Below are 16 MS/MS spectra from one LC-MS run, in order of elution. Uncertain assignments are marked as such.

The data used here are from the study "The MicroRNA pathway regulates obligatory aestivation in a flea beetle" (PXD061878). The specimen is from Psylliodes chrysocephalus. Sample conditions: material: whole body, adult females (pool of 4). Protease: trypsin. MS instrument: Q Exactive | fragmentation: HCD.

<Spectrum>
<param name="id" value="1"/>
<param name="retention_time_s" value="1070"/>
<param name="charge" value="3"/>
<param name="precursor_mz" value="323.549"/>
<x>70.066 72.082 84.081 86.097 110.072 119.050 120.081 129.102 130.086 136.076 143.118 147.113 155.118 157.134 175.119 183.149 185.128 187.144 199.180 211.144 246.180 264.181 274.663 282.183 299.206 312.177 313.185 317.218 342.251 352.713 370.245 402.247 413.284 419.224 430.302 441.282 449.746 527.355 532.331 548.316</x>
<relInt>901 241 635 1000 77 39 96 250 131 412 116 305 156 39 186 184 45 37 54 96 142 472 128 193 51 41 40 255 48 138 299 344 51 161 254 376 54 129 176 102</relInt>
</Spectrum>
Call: KVAAAPLAVK picked at isotope +1, 0.99
Explained intensity: 70% | Precursor neutral mass: 967.625 Da (M+1 peak)
Matched peaks: 70.066 Imm-P, 72.082 Imm-V, 84.081 Imm-K-17, 86.097 Imm-L/I, 129.102 y1-18, 130.086 y1-17, 147.113 y1, 157.134 internal LA-28, 185.128 internal LA, 211.144 b2-17, 246.180 y2, 264.181 y5(2+), 282.183 b3-17, 299.206 b3, 313.185 internal VAAA, 317.218 y3, 342.251 a4, 370.245 b4, 413.284 a5, 430.302 y4, 441.282 b5, 527.355 y5

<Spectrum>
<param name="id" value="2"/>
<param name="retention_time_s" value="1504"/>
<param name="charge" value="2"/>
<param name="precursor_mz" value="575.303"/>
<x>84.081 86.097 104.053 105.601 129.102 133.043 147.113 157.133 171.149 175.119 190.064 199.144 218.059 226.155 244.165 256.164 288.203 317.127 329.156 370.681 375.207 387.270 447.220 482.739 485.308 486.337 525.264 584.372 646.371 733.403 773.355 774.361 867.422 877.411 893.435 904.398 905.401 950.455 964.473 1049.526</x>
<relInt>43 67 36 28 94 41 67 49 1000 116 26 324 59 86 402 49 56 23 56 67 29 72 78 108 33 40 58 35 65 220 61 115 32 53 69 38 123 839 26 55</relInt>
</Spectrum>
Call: VVGC[Carbamidomethyl]SC[Carbamidomethyl]VVIR picked at isotope +1, 0.99
Explained intensity: 67% | Precursor neutral mass: 1148.591 Da (M+1 peak)
Matched peaks: 86.097 Imm-L/I, 133.043 Imm-C(cam), 171.149 a2, 175.119 y1, 190.064 internal GC[Carbamidomethyl]-28, 199.144 b2, 218.059 internal GC[Carbamidomethyl], 256.164 b3, 288.203 y2, 317.127 internal VGC[Carbamidomethyl], 387.270 y3, 447.220 y7(2+), 486.337 y4, 525.264 y9(2+), 646.371 y5, 733.403 y6, 893.435 y7, 950.455 y8, 1049.526 y9

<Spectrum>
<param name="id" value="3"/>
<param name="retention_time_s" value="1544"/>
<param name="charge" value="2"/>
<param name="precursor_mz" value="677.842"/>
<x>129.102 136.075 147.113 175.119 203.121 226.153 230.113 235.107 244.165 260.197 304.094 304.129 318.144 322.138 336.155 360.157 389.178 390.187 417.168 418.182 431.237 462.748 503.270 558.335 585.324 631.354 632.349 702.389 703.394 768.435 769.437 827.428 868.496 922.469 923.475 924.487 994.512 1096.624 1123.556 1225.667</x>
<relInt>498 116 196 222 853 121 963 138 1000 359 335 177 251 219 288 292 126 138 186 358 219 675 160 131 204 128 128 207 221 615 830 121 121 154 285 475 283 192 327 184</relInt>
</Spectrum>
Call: MVEAGYATVAGQR picked at isotope +2, 0.80
Precursor neutral mass: 1353.669 Da (M+2 peak)
Matched peaks: 136.075 Imm-Y, 175.119 y1, 203.121 a2, 360.157 b3, 431.237 y4, 631.354 y6, 702.389 y7, 703.394 y7 13C, 922.469 y9, 923.475 y9 13C

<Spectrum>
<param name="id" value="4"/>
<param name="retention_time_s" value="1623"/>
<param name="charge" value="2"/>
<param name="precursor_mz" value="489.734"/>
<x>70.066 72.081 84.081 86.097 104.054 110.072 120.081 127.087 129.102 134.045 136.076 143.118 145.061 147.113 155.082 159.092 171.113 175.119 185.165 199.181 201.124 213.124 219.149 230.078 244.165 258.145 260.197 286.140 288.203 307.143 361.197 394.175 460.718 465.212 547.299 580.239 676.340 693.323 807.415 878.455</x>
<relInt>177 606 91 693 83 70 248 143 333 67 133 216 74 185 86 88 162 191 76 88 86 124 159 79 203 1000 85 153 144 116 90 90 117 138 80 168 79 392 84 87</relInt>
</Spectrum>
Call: GPM[Oxidation]ESVWR picked at isotope +1, 0.90
Explained intensity: 24% | Precursor neutral mass: 977.453 Da (M+1 peak)
Matched peaks: 70.066 Imm-P, 72.081 Imm-V, 104.054 Imm-M, 127.087 a2, 155.082 b2, 159.092 Imm-W, 175.119 y1, 361.197 y2, 460.718 y7(2+), 547.299 y4, 676.340 y5

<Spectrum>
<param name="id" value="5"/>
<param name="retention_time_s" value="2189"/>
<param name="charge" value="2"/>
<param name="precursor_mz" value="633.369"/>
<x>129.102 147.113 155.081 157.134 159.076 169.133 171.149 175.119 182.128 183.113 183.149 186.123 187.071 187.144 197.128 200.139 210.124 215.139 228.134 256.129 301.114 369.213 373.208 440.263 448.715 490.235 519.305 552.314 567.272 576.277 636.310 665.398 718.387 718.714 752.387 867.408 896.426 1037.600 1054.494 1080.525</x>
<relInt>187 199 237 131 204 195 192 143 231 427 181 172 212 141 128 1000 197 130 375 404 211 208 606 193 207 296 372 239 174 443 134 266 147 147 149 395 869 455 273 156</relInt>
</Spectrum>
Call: QVPVNQLIPEK picked at isotope +1, 0.40
Precursor neutral mass: 1264.723 Da (M+1 peak)
Matched peaks: 129.102 y1-18, 147.113 y1, 200.139 a2, 210.124 b2-18, 228.134 b2, 373.208 y3, 519.305 y9(2+), 552.314 internal PVNQL, 665.398 internal PVNQLI, 1037.600 y9

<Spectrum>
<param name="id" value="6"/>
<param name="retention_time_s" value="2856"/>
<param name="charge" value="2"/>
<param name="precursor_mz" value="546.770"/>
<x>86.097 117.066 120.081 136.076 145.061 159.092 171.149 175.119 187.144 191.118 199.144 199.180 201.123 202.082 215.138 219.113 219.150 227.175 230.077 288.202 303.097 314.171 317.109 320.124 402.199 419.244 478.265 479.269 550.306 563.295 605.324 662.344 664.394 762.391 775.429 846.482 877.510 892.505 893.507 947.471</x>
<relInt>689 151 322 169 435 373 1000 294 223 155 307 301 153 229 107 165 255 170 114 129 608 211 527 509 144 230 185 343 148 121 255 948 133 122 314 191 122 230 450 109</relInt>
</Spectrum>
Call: SGGDLGWMIR picked at isotope +1, 0.99
Explained intensity: 41% | Precursor neutral mass: 1091.525 Da (M+1 peak)
Matched peaks: 86.097 Imm-L/I, 117.066 a2, 145.061 b2, 159.092 Imm-W, 175.119 y1, 202.082 b3, 230.077 internal GGD, 288.202 y2, 317.109 b4, 419.244 y3, 605.324 y4, 662.344 y5, 775.429 y6, 947.471 y8

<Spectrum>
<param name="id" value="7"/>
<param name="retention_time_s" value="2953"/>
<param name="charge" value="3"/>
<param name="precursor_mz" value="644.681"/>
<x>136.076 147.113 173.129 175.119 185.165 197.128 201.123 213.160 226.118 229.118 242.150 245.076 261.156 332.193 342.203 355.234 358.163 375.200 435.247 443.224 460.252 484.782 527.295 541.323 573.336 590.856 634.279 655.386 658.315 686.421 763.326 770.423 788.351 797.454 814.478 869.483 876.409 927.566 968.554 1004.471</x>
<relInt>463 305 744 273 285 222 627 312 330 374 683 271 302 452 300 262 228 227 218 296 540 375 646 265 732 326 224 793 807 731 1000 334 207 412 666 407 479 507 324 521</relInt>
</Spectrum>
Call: NKEFDEIQIQLIQANK picked at isotope +1, 0.99
Explained intensity: 51% | Precursor neutral mass: 1931.021 Da (M+1 peak)
Matched peaks: 147.113 y1, 226.118 b2-17, 242.150 internal IQ, 245.076 internal DE, 261.156 y2, 332.193 y3, 355.234 internal IQI, 358.163 internal DEI, 443.224 y4-17, 460.252 y4, 573.336 y5, 634.279 b5, 686.421 y6, 763.326 b6, 797.454 y7-17, 814.478 y7, 876.409 b7, 927.566 y8, 1004.471 b8

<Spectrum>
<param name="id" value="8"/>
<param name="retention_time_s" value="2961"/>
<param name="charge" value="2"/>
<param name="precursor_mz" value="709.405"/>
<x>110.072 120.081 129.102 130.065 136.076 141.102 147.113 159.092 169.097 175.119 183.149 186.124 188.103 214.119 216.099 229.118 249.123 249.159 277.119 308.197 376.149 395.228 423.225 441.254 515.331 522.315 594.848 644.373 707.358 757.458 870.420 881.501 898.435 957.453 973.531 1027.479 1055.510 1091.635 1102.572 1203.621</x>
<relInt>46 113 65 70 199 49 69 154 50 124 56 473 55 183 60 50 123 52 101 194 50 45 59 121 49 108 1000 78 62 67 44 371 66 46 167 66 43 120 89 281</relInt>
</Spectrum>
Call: IDPPLPYVPHIR picked at isotope +1, 0.99
Explained intensity: 47% | Precursor neutral mass: 1416.795 Da (M+1 peak)
Matched peaks: 110.072 Imm-H, 136.076 Imm-Y, 175.119 y1, 229.118 b2, 308.197 internal PPL, 395.228 a4, 423.225 b4, 441.254 y7(2+), 522.315 y4, 594.848 y10(2+), 881.501 y7, 1091.635 y9

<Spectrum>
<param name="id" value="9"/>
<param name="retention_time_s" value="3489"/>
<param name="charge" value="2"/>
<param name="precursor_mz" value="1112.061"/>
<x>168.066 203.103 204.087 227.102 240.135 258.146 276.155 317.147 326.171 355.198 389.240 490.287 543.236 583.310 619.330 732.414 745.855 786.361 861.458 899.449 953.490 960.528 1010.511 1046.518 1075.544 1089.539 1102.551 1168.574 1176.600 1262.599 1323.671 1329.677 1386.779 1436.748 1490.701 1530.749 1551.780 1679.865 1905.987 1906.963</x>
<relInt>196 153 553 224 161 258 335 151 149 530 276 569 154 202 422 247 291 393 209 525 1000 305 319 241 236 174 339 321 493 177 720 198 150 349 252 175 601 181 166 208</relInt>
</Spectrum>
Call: TTNPEKDIFTDVEIETLEK picked at isotope +1, 0.99
Explained intensity: 82% | Precursor neutral mass: 2222.107 Da (M+1 peak)
Matched peaks: 203.103 b2, 227.102 internal PE, 258.146 y2-18, 276.155 y2, 317.147 b3, 355.198 internal PEK, 389.240 y3, 490.287 y4, 543.236 b5, 583.310 internal PEKDI, 619.330 y5, 732.414 y6, 745.855 b13(2+), 786.361 b7, 861.458 y7, 899.449 b8, 953.490 y16(2+), 960.528 y8, 1010.511 y17(2+), 1046.518 b9, 1075.544 y9, 1102.551 precursor-18(2+), 1176.600 y10, 1262.599 b11, 1323.671 y11, 1436.748 y12, 1490.701 b13, 1551.780 y13, 1679.865 y14, 1905.987 y16

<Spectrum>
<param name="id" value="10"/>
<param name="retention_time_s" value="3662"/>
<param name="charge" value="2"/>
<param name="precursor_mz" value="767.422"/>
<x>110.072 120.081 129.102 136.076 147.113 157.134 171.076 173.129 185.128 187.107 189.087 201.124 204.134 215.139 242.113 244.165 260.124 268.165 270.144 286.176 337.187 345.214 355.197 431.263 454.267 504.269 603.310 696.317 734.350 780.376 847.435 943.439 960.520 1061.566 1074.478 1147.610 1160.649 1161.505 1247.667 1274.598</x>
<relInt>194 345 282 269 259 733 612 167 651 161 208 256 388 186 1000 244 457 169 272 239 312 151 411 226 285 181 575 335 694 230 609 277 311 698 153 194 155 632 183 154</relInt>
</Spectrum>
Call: ALTSVTLLMGDNIGK picked at isotope +1, 0.99
Explained intensity: 60% | Precursor neutral mass: 1532.829 Da (M+1 peak)
Matched peaks: 129.102 y1-18, 147.113 y1, 157.134 a2, 171.076 internal TS-18, 173.129 internal VT-28, 185.128 b2, 187.107 y2-17, 189.087 internal TS, 201.124 internal VT, 204.134 y2, 215.139 internal LT, 268.165 b3-18, 286.176 b3, 355.197 b4-18, 431.263 y4, 454.267 b5-18, 603.310 y6, 734.350 y7, 847.435 y8, 960.520 y9, 1061.566 y10, 1247.667 y12

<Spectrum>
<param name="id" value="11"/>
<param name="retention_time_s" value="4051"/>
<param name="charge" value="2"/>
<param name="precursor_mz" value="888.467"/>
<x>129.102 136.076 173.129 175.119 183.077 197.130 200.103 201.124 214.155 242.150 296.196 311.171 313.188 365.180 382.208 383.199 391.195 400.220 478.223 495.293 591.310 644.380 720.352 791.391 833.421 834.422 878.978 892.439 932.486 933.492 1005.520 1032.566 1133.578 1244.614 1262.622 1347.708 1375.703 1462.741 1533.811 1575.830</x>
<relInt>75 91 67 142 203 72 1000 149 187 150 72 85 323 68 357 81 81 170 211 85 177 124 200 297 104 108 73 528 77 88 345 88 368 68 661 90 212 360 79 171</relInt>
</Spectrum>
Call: AQLSIEQLTAELSSER picked at isotope +1, 0.99
Explained intensity: 83% | Precursor neutral mass: 1774.919 Da (M+1 peak)
Matched peaks: 173.129 internal LS-28, 175.119 y1, 183.077 b2-17, 200.103 b2, 201.124 internal LS, 214.155 internal QL-28, 242.150 internal QL, 313.188 b3, 382.208 b4-18, 391.195 y3, 400.220 b4, 478.223 y4, 495.293 b5-18, 591.310 y5, 720.352 y6, 791.391 y7, 892.439 y8, 1005.520 y9, 1133.578 y10, 1244.614 y11-18, 1262.622 y11, 1375.703 y12, 1462.741 y13, 1575.830 y14

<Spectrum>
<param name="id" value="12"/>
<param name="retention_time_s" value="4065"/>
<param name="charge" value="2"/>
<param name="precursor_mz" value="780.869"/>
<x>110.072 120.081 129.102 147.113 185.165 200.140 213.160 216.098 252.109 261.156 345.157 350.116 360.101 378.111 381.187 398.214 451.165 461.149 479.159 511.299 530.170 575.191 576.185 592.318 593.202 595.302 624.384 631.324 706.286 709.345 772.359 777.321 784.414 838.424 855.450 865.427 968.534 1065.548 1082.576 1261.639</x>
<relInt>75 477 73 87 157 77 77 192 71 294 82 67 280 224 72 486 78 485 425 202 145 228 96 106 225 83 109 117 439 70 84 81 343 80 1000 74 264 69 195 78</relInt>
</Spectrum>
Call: C[Pyro-carbamidomethyl]SFTNIAC[Carbamidomethyl]LLHNK, 0.70
Precursor neutral mass: 1559.723 Da
Matched peaks: 110.072 Imm-H, 120.081 Imm-F, 129.102 y1-18, 147.113 y1, 216.098 internal TN, 252.109 internal HN, 261.156 y2, 345.157 internal IAC[Carbamidomethyl], 350.116 a3, 360.101 b3-18, 378.111 b3, 381.187 y3-17, 398.214 y3, 451.165 a4, 461.149 b4-18, 479.159 b4, 511.299 y4, 575.191 b5-18, 592.318 y10(2+), 593.202 b5, 624.384 y5, 706.286 b6, 772.359 precursor-17(2+), 777.321 b7, 784.414 y6, 838.424 y7-17, 855.450 y7, 968.534 y8, 1065.548 y9-17, 1082.576 y9

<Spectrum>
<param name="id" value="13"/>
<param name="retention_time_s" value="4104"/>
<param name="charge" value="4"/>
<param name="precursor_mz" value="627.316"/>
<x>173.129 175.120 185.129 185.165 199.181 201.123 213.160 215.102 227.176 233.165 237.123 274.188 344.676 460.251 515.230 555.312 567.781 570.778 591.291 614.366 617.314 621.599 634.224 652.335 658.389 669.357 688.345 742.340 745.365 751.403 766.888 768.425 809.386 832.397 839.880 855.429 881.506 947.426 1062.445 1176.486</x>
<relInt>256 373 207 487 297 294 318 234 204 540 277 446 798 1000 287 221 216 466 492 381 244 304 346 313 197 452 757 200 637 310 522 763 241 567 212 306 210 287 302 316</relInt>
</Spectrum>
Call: IVENVNVIIATYNDDSGPMGEVR picked at isotope +1, 0.98
Explained intensity: 64% | Precursor neutral mass: 2505.235 Da (M+1 peak)
Matched peaks: 175.120 y1, 185.129 internal IA, 185.165 a2, 199.181 internal II-28, 213.160 b2, 227.176 internal II, 274.188 y2, 344.676 y6(2+), 460.251 y4, 555.312 b5, 591.291 y5, 652.335 b6-17, 669.357 b6, 688.345 y6, 745.365 y7, 751.403 b7-17, 768.425 b7, 832.397 y8, 881.506 b8, 947.426 y9, 1062.445 y10, 1176.486 y11

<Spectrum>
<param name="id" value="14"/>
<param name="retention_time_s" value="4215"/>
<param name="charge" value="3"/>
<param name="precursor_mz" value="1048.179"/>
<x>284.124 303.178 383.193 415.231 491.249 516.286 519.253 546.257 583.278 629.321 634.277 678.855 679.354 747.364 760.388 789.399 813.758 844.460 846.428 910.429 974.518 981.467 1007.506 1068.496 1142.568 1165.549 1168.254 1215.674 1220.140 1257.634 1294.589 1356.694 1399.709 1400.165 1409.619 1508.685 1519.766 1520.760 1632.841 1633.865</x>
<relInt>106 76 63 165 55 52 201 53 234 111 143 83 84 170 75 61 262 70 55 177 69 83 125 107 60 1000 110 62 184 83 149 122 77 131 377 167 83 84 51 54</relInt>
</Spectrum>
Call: VAMTLC[Carbamidomethyl]LGKPADVYLVDEPSAYLDSEQR picked at isotope +2, 0.99
Explained intensity: 76% | Precursor neutral mass: 3141.515 Da (M+2 peak)
Matched peaks: 284.124 internal PAD, 303.178 y2, 383.193 internal PADV, 491.249 internal DVYL, 516.286 b5, 519.253 y4, 546.257 internal PADVY, 583.278 y10(2+), 629.321 b12(2+), 634.277 y5, 678.855 b13(2+), 679.354 b13(2+) 13C, 747.364 y6, 760.388 b14(2+), 789.399 b7, 846.428 b8, 910.429 y7, 974.518 b9, 981.467 y8, 1068.496 y9, 1165.549 y10, 1257.634 b12, 1294.589 y11, 1356.694 b13, 1409.619 y12, 1508.685 y13, 1519.766 b14, 1520.760 b14 13C, 1632.841 b15

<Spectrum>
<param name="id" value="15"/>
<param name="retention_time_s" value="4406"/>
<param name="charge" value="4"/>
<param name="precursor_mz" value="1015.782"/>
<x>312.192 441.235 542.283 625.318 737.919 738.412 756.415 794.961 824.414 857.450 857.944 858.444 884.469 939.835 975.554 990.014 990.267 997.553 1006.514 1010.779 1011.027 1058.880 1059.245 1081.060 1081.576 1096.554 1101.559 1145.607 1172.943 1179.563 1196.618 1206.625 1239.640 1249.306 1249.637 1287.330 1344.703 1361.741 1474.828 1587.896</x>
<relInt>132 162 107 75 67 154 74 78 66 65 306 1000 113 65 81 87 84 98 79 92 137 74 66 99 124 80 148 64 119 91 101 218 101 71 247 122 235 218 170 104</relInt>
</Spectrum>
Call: TPIETTIQIEDKPLSTEADC[Carbamidomethyl]NIIIGSELFSRPEVLK picked at isotope +3, 0.85
Explained intensity: 47% | Precursor neutral mass: 4059.099 Da (M+3 peak)
Matched peaks: 312.192 b3, 441.235 b4, 542.283 b5, 625.318 b6-18, 737.919 y13(2+), 738.412 b7-18, 756.415 b7, 884.469 b8, 975.554 y8, 997.553 b9, 1010.779 precursor-17(4+), 1011.027 precursor-17(4+) 13C, 1081.060 y19(2+), 1145.607 y20(2+), 1239.640 y22(2+), 1249.306 y33(3+), 1249.637 y33(3+) 13C, 1344.703 y24(2+), 1361.741 y12, 1474.828 y13, 1587.896 y14

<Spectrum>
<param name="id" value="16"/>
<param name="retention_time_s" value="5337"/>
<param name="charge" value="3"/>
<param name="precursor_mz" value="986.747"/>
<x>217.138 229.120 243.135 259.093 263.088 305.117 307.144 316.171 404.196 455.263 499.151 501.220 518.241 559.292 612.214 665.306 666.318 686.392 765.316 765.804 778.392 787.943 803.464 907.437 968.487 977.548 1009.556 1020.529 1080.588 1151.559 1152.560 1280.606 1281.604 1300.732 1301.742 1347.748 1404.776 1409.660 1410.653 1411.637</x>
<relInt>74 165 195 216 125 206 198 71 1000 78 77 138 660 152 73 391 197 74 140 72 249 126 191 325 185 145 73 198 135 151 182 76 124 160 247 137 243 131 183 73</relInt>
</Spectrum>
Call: MMMAM[Oxidation]IDTAC[Carbamidomethyl]SSTVEEMLEIFNPC[Carbamidomethyl]K picked at isotope +3, 0.50 or MMM[Oxidation]AMIDTAC[Carbamidomethyl]SSTVEEMLEIFNPC[Carbamidomethyl]K picked at isotope +3, 0.35
Localization is not certain.
Precursor neutral mass: 2957.219 Da (M+3 peak)
Matched peaks, assuming the first: 229.120 internal ID, 243.135 internal LE, 259.093 internal EE, 263.088 b2, 307.144 y2, 404.196 y3, 518.241 y4, 665.306 y5, 778.392 y6, 907.437 y7, 1020.529 y8, 1151.559 y9, 1152.560 y9 13C, 1280.606 y10, 1281.604 y10 13C, 1409.660 y11, 1410.653 y11 13C